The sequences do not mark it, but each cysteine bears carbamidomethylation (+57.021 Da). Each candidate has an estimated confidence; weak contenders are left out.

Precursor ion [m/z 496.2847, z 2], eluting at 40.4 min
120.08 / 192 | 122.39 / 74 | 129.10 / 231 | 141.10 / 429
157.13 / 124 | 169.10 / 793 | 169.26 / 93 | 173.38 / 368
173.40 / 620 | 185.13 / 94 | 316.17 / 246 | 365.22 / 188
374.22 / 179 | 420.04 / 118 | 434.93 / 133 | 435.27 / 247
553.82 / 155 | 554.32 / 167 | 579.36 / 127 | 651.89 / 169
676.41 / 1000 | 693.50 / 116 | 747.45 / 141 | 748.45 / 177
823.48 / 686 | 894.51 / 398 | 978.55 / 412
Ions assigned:
365.22  y3 +FAK
579.36  y5 +TL
676.41  y6 +P
823.48  y7 +F
894.51  y8 +A
169.10  b2 +PA
316.17  b3 +F
129.10  y1-H2O
141.10  a2
120.08  F immonium
Peptide: PAFPTLFAK
How sure: 0.99
Formula: C50H74N10O11 | Theoretical neutral mass: 990.5539 Da | Backbone bonds with an ion: 5 of 8 | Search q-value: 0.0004 | Taxon: Ferrimicrobium acidiphilum

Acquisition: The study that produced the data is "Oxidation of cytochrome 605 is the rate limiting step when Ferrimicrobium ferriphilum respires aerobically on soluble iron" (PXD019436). The specimen is from Ferrimicrobium acidiphilum DSM 19497. Recorded for this sample: run type: fraction series; strain: DSM 19497; material: cells; fraction: basic reverse phase fraction 02. The proteins underwent trypsin digestion. The measurements used Orbitrap Fusion as the mass spectrometer and HCD for fragmentation.